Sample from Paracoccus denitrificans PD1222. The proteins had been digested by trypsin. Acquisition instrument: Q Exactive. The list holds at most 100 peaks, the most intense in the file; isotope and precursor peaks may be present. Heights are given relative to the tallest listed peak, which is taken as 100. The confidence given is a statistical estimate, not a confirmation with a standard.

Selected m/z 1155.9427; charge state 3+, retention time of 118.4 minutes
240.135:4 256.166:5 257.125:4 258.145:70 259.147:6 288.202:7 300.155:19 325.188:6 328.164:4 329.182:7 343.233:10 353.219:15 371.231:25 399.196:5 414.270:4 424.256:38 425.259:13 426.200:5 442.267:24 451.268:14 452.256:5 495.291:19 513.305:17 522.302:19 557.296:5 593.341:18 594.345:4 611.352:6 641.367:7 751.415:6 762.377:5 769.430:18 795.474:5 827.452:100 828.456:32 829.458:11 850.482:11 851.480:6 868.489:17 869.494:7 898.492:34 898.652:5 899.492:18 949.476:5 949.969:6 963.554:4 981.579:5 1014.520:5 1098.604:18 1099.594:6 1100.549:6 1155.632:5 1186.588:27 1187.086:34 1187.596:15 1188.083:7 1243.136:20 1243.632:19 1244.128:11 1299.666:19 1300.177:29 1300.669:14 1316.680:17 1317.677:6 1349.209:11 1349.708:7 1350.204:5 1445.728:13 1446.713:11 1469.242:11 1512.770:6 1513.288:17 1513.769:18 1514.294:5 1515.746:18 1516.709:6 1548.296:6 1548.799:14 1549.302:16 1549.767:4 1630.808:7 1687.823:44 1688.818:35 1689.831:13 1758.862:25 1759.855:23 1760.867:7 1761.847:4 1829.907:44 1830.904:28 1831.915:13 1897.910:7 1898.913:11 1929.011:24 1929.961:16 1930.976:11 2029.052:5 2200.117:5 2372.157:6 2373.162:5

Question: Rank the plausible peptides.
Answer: SVALAAQQVLLGDATVVAAGGQESMSLAPHAAYIR
Confidence: very strong

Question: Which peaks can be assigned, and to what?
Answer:
y2 +IR: 288.202
y3 +Y: 451.268
y4 +A: 522.302
y5 +A: 593.341
y7 +PH: 827.452
y8 +A: 898.492
y10 +SL: 1098.604
y12 +SM: 1316.680
y13 +E: 1445.728
y15 +GQ: 1630.808
y16 +G: 1687.823
y17 +A: 1758.862
y18 +A: 1829.907
y20(2+) +VV: 1014.520
y22 +AT: 2200.117
y22(2+): 1100.549
y24 +GD: 2372.157
y24(2+): 1186.588
y25(2+) +L: 1243.136
y26(2+) +L: 1299.666
y27(2+) +V: 1349.209
y30(2+) +AQQ: 1512.770
y31(2+) +A: 1548.296
b3 +SVA: 258.145
b4 +L: 371.231
b5 +A: 442.267
b6 +A: 513.305
b7 +Q: 641.367
b8 +Q: 769.430
b9 +V: 868.489
b10 +L: 981.579
b3-18: 240.135
b4-18: 353.219
b5-18: 424.256
b6-18: 495.291
b8-18: 751.415
b9-18: 850.482
b10-18: 963.554
a4: 343.233
a5: 414.270
internal-ALA: 256.166
internal-QQ: 257.125
internal-AQQ: 328.164
internal-AAQQ: 399.196
b3 13C: 259.147
b5-18 13C: 425.259
y5 13C: 594.345
y7 13C: 828.456
y7 13C2: 829.458
b9-18 13C: 851.480
b9 13C: 869.494
y8 13C: 899.492
y24(2+) 13C: 1187.086
y24(2+) 13C2: 1187.596
y25(2+) 13C: 1243.632
y25(2+) 13C2: 1244.128
y26(2+) 13C: 1300.177
y26(2+) 13C2: 1300.669
y12 13C: 1317.677
y27(2+) 13C: 1349.708
y27(2+) 13C2: 1350.204
y31(2+) 13C: 1548.799
y31(2+) 13C2: 1549.302
y16 13C: 1688.818
y16 13C2: 1689.831
y17 13C: 1759.855
y17 13C2: 1760.867
y18 13C: 1830.904
y18 13C2: 1831.915
y24 13C: 2373.162